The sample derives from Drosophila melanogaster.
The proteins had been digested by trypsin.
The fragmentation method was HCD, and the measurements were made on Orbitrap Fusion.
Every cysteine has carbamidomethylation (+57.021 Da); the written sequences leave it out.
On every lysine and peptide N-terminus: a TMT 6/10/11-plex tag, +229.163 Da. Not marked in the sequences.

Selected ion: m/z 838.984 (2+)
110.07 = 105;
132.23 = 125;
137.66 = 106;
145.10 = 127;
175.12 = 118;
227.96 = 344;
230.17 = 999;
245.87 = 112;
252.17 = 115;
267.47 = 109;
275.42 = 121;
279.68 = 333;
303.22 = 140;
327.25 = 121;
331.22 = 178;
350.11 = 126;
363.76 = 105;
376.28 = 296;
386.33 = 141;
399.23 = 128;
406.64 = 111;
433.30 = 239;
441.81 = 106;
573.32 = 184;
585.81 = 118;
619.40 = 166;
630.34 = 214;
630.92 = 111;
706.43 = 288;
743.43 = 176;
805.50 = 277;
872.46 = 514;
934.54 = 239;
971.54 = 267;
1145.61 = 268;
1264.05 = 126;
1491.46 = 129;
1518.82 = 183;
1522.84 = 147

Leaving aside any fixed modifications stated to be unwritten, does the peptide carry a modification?
The answer is no.

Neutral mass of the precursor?
1675.953 Da, calculated as (m/z − 1.00728) × 2.

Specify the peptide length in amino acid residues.
12 residues in total.

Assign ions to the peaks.
230.17: whole tag, 872.46: b6, 376.28: y1, 706.43: y5, 805.50: y6, 1145.61: b9, 971.54: b7, 433.30: y2, 934.54: y7, 630.34: b4, 573.32: b3, 331.22: b1, 743.43: b5, 619.40: y4, 303.22: a1

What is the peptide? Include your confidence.
TQNGIEVSSVGK (confidence 99%)

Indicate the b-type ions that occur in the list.
b1, b3, b4, b5, b6, b7 and b9.

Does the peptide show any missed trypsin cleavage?
None.